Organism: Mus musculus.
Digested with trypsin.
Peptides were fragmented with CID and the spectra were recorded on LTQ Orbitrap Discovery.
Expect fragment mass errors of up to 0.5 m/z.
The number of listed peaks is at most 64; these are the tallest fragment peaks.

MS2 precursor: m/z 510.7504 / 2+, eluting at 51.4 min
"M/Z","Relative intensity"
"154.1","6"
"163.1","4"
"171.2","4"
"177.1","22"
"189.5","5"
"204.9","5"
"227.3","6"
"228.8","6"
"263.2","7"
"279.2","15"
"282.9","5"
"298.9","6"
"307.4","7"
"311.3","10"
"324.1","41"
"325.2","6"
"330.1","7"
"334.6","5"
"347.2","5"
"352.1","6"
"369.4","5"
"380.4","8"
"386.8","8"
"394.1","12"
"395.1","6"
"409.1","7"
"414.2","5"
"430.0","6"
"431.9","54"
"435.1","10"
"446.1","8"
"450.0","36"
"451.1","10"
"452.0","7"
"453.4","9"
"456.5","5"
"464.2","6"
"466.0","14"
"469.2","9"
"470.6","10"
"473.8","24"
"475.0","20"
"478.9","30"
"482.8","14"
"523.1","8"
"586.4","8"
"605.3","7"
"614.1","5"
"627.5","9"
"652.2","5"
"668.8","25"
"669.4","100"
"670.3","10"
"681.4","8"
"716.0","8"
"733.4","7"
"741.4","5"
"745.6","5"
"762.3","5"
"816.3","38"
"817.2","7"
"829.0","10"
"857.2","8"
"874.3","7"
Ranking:
- [+57.0215]-FFDM[+15.9949]FLK [favoured, 75%]
Fragment matches:
- a1, 177.1
- a2, 324.1
- b2, 352.1
- b4, 614.1
- y5-NH3, 652.2
- y5, 669.4
- y5 isotope, 670.3
- y6, 816.3
- y6 isotope, 817.2
- b6, 874.3